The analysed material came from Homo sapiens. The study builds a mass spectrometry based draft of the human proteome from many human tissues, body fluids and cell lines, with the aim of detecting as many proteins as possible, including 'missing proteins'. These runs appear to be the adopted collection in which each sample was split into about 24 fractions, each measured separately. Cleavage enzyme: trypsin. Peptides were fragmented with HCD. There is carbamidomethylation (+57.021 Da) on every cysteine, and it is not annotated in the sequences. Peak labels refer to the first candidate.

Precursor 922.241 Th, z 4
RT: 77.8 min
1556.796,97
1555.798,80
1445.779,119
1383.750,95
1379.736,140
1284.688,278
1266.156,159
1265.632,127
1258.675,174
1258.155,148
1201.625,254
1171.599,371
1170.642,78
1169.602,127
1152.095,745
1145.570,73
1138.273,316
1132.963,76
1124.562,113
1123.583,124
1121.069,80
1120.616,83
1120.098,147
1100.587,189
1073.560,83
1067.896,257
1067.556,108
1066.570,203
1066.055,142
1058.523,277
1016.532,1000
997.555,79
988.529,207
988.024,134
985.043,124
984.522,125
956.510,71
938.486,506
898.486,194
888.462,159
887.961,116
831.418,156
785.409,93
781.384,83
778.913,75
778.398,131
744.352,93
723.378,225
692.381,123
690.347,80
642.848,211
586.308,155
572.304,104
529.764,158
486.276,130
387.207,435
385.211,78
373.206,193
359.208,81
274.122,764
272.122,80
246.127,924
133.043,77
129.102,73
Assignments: 1016.532 [y18++]; 246.127 [a2]; 274.122 [b2]; 1152.095 [y21++]; 938.486 [y16++]; 387.207 [b3]; 1171.599 [b10]; 1138.273 [y31+++]; 1284.688 [b11]; 1058.523 [b9]; 1067.896 [b29+++ isotope]; 1201.625 [y10]; 723.378 [y12++]; 642.848 [b11++]; 988.529 [y17++ isotope]; 373.206 [y3]; 1100.587 [y30+++]; 888.462 [y15++ isotope]; 529.764 [b9++]; 831.418 [y14++]; 586.308 [b10++]; 1258.155 [y23++]; 1120.098 [y21-CH4SO++]; 1066.055 [y19++]; 988.024 [y17++]; 778.398 [b14++]; 486.276 [b4]; 1169.602 [b22++]; 1123.583 [y20++]; 692.381 [b12++]; 1445.779 [y12]; 887.961 [y15++]; 1067.556 [b29+++]; 1556.796 [b14 isotope]; 1383.750 [b12]; 744.352 [b6]; 1073.560 [y9]; 359.208 [a3]; 272.122 [VGD internal]; 1555.798 [b14]; 690.347 [y6]; 1121.069 [b21++]; 385.211 [LVGD internal]; 133.043 [a1]; 129.102 [y1-H2O]; 956.510 [b18++]
Call: CIIVEEGKEILVGDVGVTITDPFKHFVGM[Oxidation]LPEK (confidence 0.99)
Intensity explained: 83%
Cleavages seen: 22 of 32
From protein: Destrin (DSTN, P60981)
Protein positions: 46-78
Observed mass: 3684.935 Da